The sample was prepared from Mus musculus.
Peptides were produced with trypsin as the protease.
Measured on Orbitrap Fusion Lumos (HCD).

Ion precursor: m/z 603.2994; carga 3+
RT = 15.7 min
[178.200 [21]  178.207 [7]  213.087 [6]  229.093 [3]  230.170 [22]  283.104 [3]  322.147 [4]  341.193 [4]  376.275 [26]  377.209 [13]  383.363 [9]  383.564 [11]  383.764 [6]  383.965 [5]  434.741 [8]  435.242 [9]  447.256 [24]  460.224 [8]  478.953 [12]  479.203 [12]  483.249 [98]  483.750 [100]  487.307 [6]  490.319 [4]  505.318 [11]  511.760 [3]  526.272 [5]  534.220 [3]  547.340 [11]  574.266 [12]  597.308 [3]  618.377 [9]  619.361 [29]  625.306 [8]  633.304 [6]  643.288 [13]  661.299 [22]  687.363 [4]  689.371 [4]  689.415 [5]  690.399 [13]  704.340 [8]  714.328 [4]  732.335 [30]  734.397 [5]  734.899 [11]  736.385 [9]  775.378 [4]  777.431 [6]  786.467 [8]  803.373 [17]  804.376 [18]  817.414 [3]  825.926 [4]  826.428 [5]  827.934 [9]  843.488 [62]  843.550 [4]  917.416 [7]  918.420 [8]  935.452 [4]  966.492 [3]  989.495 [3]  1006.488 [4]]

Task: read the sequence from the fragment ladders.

Precursor at m/z 603.2994 and 3+, hence neutral mass 1806.876 Da.

y ladder, read from the C-terminal end, beginning with water plus a proton (19.018):
y1 376.275: +357.257 = K(+229.16)
y2 505.318: +129.043 = E
y3 619.361: +114.043 = N
y4 690.399: +71.038 = A
y5 777.431: +87.032 = S
From the end of the y ladder to the whole peptide (MH+): 1030.45 = a gap, not read here

b series from the N-terminal end, starting value H+ (1.007):
b2 460.224: +459.217 = possibly D + D, after taking off the terminal +229.16
b3 574.266: +114.042 = N
b4 661.299: +87.033 = S
b5 732.335: +71.036 = A
b6 803.373: +71.038 = A
b7 917.416: +114.043 = N

Joining the ladders at b 917.416 and y 777.431: 114.04 = N

These singly charged ions give only part of the sequence: [459.217 Da]NSAANNSANEK(tmt).

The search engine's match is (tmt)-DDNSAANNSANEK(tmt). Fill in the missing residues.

459.217: (tmt)-DD, 459.217 by calculation
The peptide's calculated mass is 1806.875 Da.

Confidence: 99%
Identified fragments:
| m/z | ion |
|---|---|
| 376.275 | y1 |
| 505.318 | y2 |
| 619.361 | y3 |
| 690.399 | y4 |
| 777.431 | y5 |
| 460.224 | b2 |
| 574.266 | b3 |
| 661.299 | b4 |
| 732.335 | b5 |
| 803.373 | b6 |
| 917.416 | b7 |
| 487.307 | y2-H2O |
| 643.288 | b4-H2O |
| 714.328 | b5-H2O |
| 633.304 | a4 |
| 704.340 | a5 |
| 775.378 | a6 |
| 230.170 | intact tag |
| 918.420 | b7 M+1 |